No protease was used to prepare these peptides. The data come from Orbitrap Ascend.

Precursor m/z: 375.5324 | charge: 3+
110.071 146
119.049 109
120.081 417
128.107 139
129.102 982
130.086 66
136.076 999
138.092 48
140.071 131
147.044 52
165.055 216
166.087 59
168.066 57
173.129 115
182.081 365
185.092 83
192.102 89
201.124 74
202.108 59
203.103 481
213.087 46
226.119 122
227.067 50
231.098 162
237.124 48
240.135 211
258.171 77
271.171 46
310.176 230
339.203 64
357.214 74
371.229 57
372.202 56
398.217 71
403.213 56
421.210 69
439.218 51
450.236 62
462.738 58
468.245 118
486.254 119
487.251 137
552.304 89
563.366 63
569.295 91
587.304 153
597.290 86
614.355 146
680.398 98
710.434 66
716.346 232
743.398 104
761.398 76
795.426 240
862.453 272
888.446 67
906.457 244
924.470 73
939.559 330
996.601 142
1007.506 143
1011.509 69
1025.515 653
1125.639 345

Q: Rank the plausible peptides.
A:
1) VTEDKLEKY: 0.99

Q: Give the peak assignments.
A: 136.076 -> imm. Y, 1025.515 -> y8, 182.081 -> y1, 906.457 -> y7-18, 795.426 -> y6, 310.176 -> y2, 1007.506 -> y8-18, 486.254 -> int EDKL, 173.129 -> a2, 680.398 -> y5, 552.304 -> y4, 201.124 -> b2, 357.214 -> int DKL, 924.470 -> y7, 398.217 -> y6^2+, 421.210 -> y3-18, 462.738 -> y7^2+, 371.229 -> int KLE, 439.218 -> y3

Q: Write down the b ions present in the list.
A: b2.

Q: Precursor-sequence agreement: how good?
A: The theoretical m/z is 375.5326, which gives an error of -0.7 ppm.

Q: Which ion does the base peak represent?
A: m/z 136.076 is assigned as imm. Y, that is, the immonium ion of tyrosine.